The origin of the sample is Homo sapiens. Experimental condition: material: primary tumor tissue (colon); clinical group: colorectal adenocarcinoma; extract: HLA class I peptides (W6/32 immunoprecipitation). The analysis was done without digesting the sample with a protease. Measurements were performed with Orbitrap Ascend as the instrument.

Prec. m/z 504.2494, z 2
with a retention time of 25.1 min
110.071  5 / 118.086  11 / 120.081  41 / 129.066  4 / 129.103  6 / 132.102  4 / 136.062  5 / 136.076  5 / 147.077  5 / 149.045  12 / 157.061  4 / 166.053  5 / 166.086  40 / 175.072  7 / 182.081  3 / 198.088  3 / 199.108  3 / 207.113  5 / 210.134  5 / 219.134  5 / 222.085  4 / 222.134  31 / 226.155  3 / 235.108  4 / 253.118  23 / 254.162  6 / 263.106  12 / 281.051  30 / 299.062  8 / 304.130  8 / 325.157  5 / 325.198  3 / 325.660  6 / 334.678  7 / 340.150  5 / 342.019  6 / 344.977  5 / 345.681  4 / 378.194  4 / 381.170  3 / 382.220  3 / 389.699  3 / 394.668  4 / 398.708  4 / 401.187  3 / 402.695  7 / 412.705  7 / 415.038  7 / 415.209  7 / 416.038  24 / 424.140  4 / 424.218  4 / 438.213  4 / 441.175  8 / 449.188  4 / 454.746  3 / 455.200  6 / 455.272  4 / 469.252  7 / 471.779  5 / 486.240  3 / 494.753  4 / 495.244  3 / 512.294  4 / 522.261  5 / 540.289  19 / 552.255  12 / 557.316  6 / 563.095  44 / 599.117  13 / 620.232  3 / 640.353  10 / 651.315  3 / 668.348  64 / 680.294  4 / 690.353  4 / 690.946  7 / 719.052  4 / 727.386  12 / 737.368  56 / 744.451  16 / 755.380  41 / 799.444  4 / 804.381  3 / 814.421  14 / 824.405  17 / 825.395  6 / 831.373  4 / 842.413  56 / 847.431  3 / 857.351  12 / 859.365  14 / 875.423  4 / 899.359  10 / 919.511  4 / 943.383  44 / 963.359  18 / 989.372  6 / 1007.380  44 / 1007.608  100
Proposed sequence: RPQSAQSSF, high, 99%
Chemical formula: C42H66N14O15 | Error: +1.0 ppm | Intensity explained: 38% | Bonds covered: 7 of 8 | Residues whose order the peaks leave open: R1-P2
What each peak is: b6+ 668.348, b8+ 842.413, b7-H2O+ 737.368, b7+ 755.380, imm. F 120.081, y1+ 166.086, y2+ 253.118, b5+ 540.289, b8-H2O+ 824.405, a8+ 814.421, a7+ 727.386, a6+ 640.353, b8-H2O++ 412.705, b4+ 469.252, b6++ 334.678, b2+ 254.162, y3+ 340.150, a5+ 512.294, b7++ 378.194, y2-H2O+ 235.108, b3+ 382.220, b6-NH3+ 651.315, precursor-H2O++ 495.244